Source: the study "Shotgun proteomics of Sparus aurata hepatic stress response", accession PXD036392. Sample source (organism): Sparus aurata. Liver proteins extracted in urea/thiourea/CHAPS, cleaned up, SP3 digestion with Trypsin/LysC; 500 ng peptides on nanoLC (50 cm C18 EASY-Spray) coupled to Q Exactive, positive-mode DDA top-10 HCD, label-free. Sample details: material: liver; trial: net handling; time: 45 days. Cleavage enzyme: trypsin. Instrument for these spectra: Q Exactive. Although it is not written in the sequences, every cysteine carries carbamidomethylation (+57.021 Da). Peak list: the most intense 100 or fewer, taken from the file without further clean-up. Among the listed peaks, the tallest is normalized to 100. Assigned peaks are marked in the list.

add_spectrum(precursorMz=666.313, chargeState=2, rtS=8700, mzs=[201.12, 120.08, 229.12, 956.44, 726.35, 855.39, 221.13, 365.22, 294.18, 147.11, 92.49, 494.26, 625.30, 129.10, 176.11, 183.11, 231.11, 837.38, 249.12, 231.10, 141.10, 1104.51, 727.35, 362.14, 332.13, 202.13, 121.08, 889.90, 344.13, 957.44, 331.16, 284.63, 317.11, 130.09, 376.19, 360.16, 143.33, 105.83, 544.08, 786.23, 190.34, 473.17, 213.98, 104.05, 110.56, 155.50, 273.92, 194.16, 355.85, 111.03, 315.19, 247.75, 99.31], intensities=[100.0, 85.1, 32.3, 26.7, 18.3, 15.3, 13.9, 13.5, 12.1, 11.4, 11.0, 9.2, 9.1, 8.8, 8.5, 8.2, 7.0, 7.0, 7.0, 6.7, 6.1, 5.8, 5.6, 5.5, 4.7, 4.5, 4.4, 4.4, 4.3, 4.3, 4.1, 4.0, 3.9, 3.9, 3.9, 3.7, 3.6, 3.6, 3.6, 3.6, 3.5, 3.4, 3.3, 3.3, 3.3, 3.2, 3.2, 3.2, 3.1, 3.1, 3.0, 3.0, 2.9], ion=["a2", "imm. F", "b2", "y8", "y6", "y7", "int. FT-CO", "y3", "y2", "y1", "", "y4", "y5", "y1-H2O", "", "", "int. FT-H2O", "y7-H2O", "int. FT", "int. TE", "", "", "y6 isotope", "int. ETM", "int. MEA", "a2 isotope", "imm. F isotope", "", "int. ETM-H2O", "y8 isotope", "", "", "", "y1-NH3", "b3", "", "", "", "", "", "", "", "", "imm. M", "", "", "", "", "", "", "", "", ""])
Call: DLFTETMEAFK (secure)
Modified residues: none
Elemental formula: C60H90N12O20S
Calculated monoisotopic mass: 1330.6115 Da
Intensity explained: 79%
Bond coverage: 9 of 10
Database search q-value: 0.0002
From protein: Myosin-9 (MYH9, A0A671YF00)
Position in protein: 321-331
Taxon: Sparus aurata
Stretches of unproven order: D1-L2